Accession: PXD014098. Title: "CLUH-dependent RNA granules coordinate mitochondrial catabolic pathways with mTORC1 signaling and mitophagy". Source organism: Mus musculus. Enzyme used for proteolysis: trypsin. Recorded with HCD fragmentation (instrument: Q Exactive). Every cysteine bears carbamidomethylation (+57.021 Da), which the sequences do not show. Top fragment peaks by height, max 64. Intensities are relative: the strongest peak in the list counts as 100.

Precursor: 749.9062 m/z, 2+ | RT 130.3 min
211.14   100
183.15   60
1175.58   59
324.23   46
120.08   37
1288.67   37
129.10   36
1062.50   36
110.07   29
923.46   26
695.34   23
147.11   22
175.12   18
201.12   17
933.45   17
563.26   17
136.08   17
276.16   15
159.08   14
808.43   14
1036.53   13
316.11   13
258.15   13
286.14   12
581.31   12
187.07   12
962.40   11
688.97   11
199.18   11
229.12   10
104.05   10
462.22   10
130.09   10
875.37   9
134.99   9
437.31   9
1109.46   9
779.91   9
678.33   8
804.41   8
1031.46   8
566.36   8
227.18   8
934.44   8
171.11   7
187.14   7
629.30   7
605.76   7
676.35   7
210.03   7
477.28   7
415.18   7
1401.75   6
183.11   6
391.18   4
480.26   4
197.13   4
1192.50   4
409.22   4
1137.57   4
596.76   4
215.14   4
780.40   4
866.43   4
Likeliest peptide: PLILEEQLTADEK, 0.99
Modified residues: none
Formula: C66H111N15O24
Precursor mass error: +3.5 ppm
Bond coverage: 12 of 12
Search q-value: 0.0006
Protein match: Glutaryl-CoA dehydrogenase, mitochondrial (Gcdh, Q60759)
Protein positions: 53-65
Taxon: Mus musculus
Precursor neutral mass: 1497.798 Da
Labelled peaks: 129.10 (y1-H2O), 130.09 (y1-NH3), 147.11 (y1), 159.08 (internal-AD-CO), 183.15 (a2), 187.07 (internal-AD), 187.14 (internal-LT-CO), 197.13 (internal-LT-H2O), 199.18 (internal-LI-CO), 211.14 (b2), 215.14 (internal-LT), 227.18 (internal-LI), 258.15 (y2-H2O), 276.16 (y2), 316.11 (internal-ADE), 324.23 (b3), 391.18 (y3), 437.31 (b4), 462.22 (y4), 563.26 (y5), 566.36 (b5), 676.35 (y6), 804.41 (y7), 933.45 (y8), 1062.50 (y9), 1175.58 (y10), 1288.67 (y11), 1401.75 (y12)